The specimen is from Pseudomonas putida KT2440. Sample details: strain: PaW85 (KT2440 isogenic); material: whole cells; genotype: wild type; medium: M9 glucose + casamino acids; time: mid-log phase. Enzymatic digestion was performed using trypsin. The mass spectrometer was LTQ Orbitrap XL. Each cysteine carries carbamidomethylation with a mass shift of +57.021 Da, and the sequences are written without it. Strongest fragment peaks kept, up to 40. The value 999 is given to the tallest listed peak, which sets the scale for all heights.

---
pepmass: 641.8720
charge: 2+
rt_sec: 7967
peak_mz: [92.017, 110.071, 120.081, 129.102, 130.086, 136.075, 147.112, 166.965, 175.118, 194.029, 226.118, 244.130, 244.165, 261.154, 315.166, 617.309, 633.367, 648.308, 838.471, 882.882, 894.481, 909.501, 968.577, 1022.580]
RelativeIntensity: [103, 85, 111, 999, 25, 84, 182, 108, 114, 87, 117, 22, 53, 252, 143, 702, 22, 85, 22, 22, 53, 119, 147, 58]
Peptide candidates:
1) KGEPELLAAINK | 0.90
Formula: C57H99N15O18 | Theoretical neutral mass: 1281.7293 Da | Precursor error: +0.2 ppm | Bonds covered: 5 of 11 | From protein: Periplasmic cystine-binding protein (fliY, Q88RA6) | Protein positions: 228-239 | Precursor neutral mass: 1281.729 Da
Peak annotations:
ion	m/z
y1-H2O	129.102
y2	261.154
y1	147.112
y9	968.577
b3	315.166
b9	909.501
b10	1022.580
y1-NH3	130.086
b8	838.471
y2-NH3	244.130